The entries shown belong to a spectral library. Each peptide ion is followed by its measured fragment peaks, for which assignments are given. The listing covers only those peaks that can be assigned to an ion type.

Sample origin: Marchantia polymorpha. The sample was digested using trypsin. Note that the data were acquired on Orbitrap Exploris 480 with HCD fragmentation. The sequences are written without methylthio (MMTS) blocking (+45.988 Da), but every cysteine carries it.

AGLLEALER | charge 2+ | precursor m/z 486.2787
129.066 <7> <b2>
143.118 <7> <int GL-CO>
157.133 <2> <int AL-CO>
158.092 <4> <y1-NH3>
171.113 <6> <int GL>
175.119 <27> <y1>
185.128 <3> <int AL>
199.180 <15> <int LL-CO>
201.087 <2> <int EA>
214.155 <2> <a3>
215.139 <7> <int LE-CO>
227.175 <5> <int LL>
242.149 <34> <b3>
243.134 <11> <int LE>
287.135 <6> <y2-NH3>
296.162 <2> <int LEA-H2O>
304.161 <7> <y2>
314.171 <5> <int LEA>
365.708 <2> <y6++>
400.217 <4> <y3-NH3>
417.244 <10> <y3>
488.282 <51> <y4>
599.314 <9> <y5-H2O>
617.324 <100> <y5>
713.388 <2> <y6-NH3>
730.408 <75> <y6>
843.489 <7> <y7>
900.515 <10> <y8>
Probability: 0.99

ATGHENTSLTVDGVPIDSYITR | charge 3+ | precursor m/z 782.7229
136.076 <3> <immonium Y>
173.128 <4> <int SL-CO>
175.119 <6> <y1>
183.149 <17> <int PI-CO>
201.123 <7> <int SL>
211.144 <5> <int PI>
215.102 <3> <int VD>
215.138 <3> <int LT>
272.124 <5> <int VDG>
276.166 <3> <y2>
316.150 <3> <int TVD>
326.171 <4> <int PID>
390.667 <3> <b8-H2O++>
413.200 <2> <int PIDS>
456.214 <2> <b9++>
482.758 <15> <y8++>
496.214 <5> <b5>
497.732 <10> <b10-H2O++>
506.737 <5> <b10++>
547.271 <3> <b11-H2O++>
552.312 <2> <y4>
576.263 <2> <int PIDSY>
633.292 <4> <b13-H2O++>
639.346 <19> <y5>
711.306 <3> <b7>
754.373 <21> <y6>
780.327 <4> <b8-H2O>
798.334 <7> <b8>
867.455 <9> <y7>
893.407 <7> <b9-H2O>
911.419 <10> <b9>
946.498 <2> <y8-H2O>
947.483 <3> <y8-NH3>
964.508 <100> <y8>
994.457 <12> <b10-H2O>
1012.469 <9> <b10>
1063.579 <4> <y9>
1093.525 <3> <b11-H2O>
1111.539 <2> <b11>
1120.598 <7> <y10>
1235.623 <6> <y11>
1265.575 <2> <b13-H2O>
1283.580 <14> <b13>
1382.653 <4> <b14>
1383.660 <4> <b14 M+1>
Probability: 0.99